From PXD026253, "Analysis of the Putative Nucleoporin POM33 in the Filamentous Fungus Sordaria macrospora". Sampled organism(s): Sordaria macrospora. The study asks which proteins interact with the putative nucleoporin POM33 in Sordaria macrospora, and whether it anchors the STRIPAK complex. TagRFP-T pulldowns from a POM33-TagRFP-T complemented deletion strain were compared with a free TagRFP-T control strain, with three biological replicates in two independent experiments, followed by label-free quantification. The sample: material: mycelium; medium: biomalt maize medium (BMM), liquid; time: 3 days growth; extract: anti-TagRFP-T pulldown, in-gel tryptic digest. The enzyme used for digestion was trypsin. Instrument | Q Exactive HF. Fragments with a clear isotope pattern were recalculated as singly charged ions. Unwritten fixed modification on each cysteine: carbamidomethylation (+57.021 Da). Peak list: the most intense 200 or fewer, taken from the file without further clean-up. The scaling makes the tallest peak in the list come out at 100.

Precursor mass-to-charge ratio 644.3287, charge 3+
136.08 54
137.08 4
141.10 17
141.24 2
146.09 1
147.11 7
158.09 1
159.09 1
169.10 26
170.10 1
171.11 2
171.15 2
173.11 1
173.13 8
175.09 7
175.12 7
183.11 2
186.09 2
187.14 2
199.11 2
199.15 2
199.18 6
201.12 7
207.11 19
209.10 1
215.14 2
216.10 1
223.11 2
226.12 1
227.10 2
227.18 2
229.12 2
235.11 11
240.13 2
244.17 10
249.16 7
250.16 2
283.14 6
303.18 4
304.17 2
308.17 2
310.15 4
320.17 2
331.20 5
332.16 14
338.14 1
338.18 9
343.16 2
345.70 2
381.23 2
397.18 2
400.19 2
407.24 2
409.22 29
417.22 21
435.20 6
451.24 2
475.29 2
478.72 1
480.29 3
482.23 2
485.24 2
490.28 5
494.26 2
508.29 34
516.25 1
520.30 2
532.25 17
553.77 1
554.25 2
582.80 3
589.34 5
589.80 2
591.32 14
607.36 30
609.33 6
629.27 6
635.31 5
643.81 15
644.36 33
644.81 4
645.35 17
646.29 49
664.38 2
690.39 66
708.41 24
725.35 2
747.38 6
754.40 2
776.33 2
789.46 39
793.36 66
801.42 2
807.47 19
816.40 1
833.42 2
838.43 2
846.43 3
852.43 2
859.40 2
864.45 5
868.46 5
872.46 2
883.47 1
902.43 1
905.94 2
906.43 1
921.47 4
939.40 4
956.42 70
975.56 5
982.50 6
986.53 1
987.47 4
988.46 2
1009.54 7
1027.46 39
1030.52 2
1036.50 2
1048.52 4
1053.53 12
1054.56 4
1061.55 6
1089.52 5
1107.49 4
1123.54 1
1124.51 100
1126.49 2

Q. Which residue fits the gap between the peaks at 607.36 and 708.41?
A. They sit 101.05 apart, and that matches threonine (T) (residue mass 101.05).

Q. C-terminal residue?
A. The residue is arginine (R).

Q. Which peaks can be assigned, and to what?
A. 136.08 -> Imm-Y, 137.08 -> Imm-Y isotope, 141.10 -> internal PA-CO, 158.09 -> y1-NH3, 169.10 -> internal PA, 170.10 -> internal PA isotope, 171.11 -> internal AV, 171.15 -> internal VV-CO, 173.13 -> a2, 175.12 -> y1, 183.11 -> b2-H2O, 199.15 -> internal VV, 201.12 -> b2, 207.11 -> internal AY-CO, 209.10 -> internal HA, 235.11 -> internal AY, 303.18 -> y2, 308.17 -> internal HAV, 310.15 -> internal THA, 320.17 -> b3-H2O, 332.16 -> internal PAY, 338.18 -> b3, 345.70 -> b7-H2O 2+, 381.23 -> a4, 397.18 -> y6 2+, 400.19 -> y3-NH3, 407.24 -> internal HAVV, 409.22 -> b4, 417.22 -> y3, 478.72 -> y7 2+, 480.29 -> a5, 490.28 -> b5-H2O, 508.29 -> b5, 532.25 -> y4, 589.34 -> b6-H2O, 607.36 -> b6, 629.27 -> y5-NH3, 646.29 -> y5, 690.39 -> b7-H2O, 708.41 -> b7, 776.33 -> y6-NH3, 789.46 -> b8-H2O, 793.36 -> y6, 807.47 -> b8, 939.40 -> y7-NH3, 956.42 -> y7, 975.56 -> b10, 1027.46 -> y8, 1107.49 -> y9-NH3, 1124.51 -> y9

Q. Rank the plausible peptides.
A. VTHAVVTVPAYFNDNQR (99%)

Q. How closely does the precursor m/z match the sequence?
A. Theory gives m/z 644.3305; the error is then -2.8 ppm.